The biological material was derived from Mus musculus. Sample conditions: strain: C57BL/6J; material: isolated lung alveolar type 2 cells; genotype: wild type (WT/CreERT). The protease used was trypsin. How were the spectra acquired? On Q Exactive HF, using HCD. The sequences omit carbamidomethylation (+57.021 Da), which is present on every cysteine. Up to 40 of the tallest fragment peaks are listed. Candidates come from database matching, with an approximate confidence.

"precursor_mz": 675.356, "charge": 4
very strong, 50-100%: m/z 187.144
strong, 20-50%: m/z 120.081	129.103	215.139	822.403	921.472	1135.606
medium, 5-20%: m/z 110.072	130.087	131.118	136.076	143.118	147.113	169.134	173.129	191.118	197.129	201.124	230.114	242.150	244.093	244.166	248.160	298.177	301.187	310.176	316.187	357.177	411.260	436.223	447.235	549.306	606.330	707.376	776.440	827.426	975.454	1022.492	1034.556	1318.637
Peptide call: LQTQLNELQAQLSQKEQAAEHYK
Chance of being right: 90%
Other possibilities: none
Chemical formula: C116H188N34O40
Intensity explained: 19%
Bonds covered: 7 of 22
Neutral mass: 2697.395 Da
Stretches of unproven order: L1-Q2, T3-E7, L8-L12, S13-K15, E16-E20
Labelled peaks:
147.11: y1
310.18: y2
447.24: y3
975.45: y8
1318.64: y11
242.15: b2
827.43: b7
129.10: y1-18
130.09: y1-17
110.07: imm. H
136.08: imm. Y
Likely interfering peptide: TLTIVDTGIGMTK, 2+, precursor 675.38. Ions: b2 215.14, y2 248.16, b3 316.19, y4 436.22, y5 549.31, y6 606.33, y7 707.38, y8 822.40, y9 921.47, y10 1034.56, y11 1135.61